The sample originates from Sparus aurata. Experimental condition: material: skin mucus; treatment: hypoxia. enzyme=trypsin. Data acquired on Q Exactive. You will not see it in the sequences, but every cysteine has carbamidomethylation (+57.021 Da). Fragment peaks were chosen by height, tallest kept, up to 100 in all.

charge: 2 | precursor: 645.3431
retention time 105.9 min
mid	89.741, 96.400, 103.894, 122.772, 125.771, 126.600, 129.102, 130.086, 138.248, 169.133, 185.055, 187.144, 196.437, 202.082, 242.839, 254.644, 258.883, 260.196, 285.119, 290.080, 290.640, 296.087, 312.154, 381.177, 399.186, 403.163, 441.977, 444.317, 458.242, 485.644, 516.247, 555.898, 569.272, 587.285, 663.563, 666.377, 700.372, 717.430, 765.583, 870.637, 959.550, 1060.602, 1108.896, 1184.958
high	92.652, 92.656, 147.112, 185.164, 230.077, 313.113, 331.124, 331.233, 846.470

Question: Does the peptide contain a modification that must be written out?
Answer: No.

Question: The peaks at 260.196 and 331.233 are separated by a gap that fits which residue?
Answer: For a gap of 71.037, the match is alanine (A), with residue mass 71.037.

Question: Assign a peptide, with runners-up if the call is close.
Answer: DNTIECIIAIK, probability 0.99

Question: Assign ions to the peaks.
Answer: 129.102 y1-H2O, 130.086 y1-NH3, 147.112 y1, 202.082 a2, 230.077 b2, 260.196 y2, 290.080 internal EC, 313.113 b3-H2O, 331.124 b3, 331.233 y3, 403.163 internal IEC, 444.317 y4, 458.242 internal CIIA, 516.247 internal IECI, 717.430 y6, 846.470 y7, 959.550 y8, 1060.602 y9